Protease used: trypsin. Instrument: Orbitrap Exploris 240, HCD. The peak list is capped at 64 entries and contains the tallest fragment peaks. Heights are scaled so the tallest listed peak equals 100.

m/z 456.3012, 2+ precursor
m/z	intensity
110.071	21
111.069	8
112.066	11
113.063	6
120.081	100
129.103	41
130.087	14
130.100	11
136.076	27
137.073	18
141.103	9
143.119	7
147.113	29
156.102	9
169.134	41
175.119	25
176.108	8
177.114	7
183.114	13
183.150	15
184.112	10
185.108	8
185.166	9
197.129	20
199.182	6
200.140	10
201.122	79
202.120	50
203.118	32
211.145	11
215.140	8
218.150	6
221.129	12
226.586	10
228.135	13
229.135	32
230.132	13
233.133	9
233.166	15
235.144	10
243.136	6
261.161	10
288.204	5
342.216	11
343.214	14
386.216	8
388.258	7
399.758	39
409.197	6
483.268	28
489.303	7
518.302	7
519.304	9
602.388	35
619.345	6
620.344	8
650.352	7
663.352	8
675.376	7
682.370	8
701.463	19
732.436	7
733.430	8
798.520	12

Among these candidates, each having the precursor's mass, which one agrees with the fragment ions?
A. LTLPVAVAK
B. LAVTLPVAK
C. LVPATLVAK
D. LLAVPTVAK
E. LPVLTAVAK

Option E: LPVLTAVAK. The number of matched b and y ions is 6 for A, 4 for B, 5 for C, 5 for D and 9 for E.

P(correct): 0.99
Fragment assignments:
y1 +K	147.113
y2 +A	218.150
y4 +AV	388.258
y5 +T	489.303
y6 +L	602.388
y7 +V	701.463
y8 +P	798.520
y8^2	399.758
b2 +LP	211.145
y1-18	129.103
y1-17	130.087
y2-18	200.140
y2-17	201.122
a2	183.150